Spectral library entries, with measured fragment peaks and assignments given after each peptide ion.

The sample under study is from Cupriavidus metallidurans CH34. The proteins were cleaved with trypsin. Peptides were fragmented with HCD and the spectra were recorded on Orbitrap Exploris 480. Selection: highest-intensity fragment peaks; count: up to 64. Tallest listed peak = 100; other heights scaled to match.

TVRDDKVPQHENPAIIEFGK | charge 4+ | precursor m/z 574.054
169.097,10 = int PA
173.128,40 = a2
175.119,12
185.128,28 = int AI
186.123,10 = y2-H2O
187.144,7
199.180,12 = int II-CO
201.123,13 = b2
204.134,36 = y2
215.139,20 = int IE-CO
217.135,7
226.118,10 = int PQ
227.101,11
227.174,9 = int II
243.107,8
243.135,20 = int IE
303.633,7
326.170,10
351.202,52 = y3
356.223,7
357.221,6 = b3
358.195,9
381.150,9 = int HEN
393.726,20
398.721,14 = b7-H2O++
399.217,9
407.724,30 = b7++
435.888,6 = b11+++
462.236,19 = y4-H2O
464.572,8
472.252,15 = b4
473.904,32 = b12+++
480.245,29 = y4
492.223,9 = int PQHE
506.255,9 = b13+++
506.585,10 = b13+++ iso1
587.276,20 = b5
588.810,15 = b10++
589.320,11
593.329,41 = y5
604.304,9
606.263,28 = int PQHEN
653.327,13 = b11++
701.349,7 = b12-H2O++
701.841,19 = b12-NH3++
702.333,12
703.317,6 = int PQHENP
706.413,44 = y6
710.349,100 = b12++
715.373,36 = b6
718.332,21
777.456,9 = y7
786.416,8
794.397,15 = b14++
794.897,16 = b14++ iso1
796.435,7 = b7-H2O
805.370,12
814.440,17 = b7
874.510,12 = y8
892.395,17
904.498,15
946.447,10
963.435,36
1034.472,18
Confidence in the match: secure